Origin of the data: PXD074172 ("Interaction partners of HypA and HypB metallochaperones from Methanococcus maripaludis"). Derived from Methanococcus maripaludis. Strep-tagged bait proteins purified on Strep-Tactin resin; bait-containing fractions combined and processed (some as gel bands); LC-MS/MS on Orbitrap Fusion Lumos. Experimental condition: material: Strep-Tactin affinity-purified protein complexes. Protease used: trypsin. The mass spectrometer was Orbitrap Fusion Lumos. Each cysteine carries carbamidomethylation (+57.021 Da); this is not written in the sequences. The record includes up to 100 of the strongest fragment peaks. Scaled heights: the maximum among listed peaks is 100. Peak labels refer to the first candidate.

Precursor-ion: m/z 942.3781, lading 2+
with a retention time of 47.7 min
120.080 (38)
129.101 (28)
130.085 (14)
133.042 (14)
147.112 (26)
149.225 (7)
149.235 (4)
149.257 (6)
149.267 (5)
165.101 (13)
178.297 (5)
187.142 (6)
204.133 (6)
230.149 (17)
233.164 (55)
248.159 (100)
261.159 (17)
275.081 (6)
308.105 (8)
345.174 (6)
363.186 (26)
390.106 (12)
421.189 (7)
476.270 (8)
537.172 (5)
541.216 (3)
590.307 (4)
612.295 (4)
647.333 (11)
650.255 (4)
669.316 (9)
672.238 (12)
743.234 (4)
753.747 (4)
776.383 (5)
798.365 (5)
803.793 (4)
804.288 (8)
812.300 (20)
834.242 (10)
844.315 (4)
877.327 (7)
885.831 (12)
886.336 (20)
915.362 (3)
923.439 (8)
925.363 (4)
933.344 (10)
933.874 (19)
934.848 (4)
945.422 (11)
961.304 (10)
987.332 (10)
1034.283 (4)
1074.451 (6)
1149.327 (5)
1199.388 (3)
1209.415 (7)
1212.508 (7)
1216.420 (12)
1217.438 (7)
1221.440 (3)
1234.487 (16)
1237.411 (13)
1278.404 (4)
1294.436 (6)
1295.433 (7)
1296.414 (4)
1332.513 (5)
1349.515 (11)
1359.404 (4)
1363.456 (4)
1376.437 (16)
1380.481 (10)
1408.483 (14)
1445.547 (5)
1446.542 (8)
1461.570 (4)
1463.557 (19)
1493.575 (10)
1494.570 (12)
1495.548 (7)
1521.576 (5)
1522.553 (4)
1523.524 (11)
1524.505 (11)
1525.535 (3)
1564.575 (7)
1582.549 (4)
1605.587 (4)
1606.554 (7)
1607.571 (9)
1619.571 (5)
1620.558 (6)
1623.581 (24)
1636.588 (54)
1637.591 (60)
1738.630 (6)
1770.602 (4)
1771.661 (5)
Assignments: 147.112 is y(1)+ +K, 248.159 is y(2)+ +T, 363.186 is y(3)+ +D, 476.270 is y(4)+ +L, 590.307 is y(5)+ +N, 647.333 is y(6)+ +G, 776.383 is y(7)+ +E, 923.439 is y(8)+ +F, 1074.451 is y(9)+ +E[Cation:Na], 1234.487 is y(10)+ +C, 1349.515 is y(11)+ +D, 1463.557 is y(12)+ +N, 1623.581 is y(13)+ +C, 812.300 is y(13)++, 885.831 is y(14)++ +F, 261.159 is b(2)+ +IF, 421.189 is b(3)+ +C, 650.255 is b(5)+ +ND, 961.304 is b(7)+ +CE[Cation:Na], 1237.411 is b(9)+ +FE, 1294.436 is b(10)+ +G, 1408.483 is b(11)+ +N, 1521.576 is b(12)+ +L, 1636.588 is b(13)+ +D, 129.101 is y(1)-H2O+, 130.085 is y(1)-NH3+, 230.149 is y(2)-H2O+, 345.174 is y(3)-H2O+, 1332.513 is y(11)-NH3+, 1445.547 is y(12)-H2O+, 1446.542 is y(12)-NH3+, 1605.587 is y(13)-H2O+, 1606.554 is y(13)-NH3+, 803.793 is y(13)-NH3++, 877.327 is y(14)-NH3++, 1619.571 is b(13)-NH3+, 233.164 is a(2)+, 1209.415 is a(9)+, 1380.481 is a(11)+, 1493.575 is a(12)+, 933.874 is p-NH3++, 275.081 is CN internal, 308.105 is FC internal, 390.106 is CND internal, 537.172 is FCND internal, 120.080 is imm. F, 133.042 is imm. C(cam), 804.288 is y(13)-NH3++ isotope, 886.336 is y(14)++ isotope, 1295.433 is b(10)+ isotope, 1494.570 is a(12)+ isotope, 1637.591 is b(13)+ isotope
Candidate sequences: {"IFCNDCEFEGNLDTK plus a sodium ion in place of a proton (+21.982 Da), site not determined": "90%"}
Species: Methanococcus maripaludis
Measured neutral mass: 1882.742 Da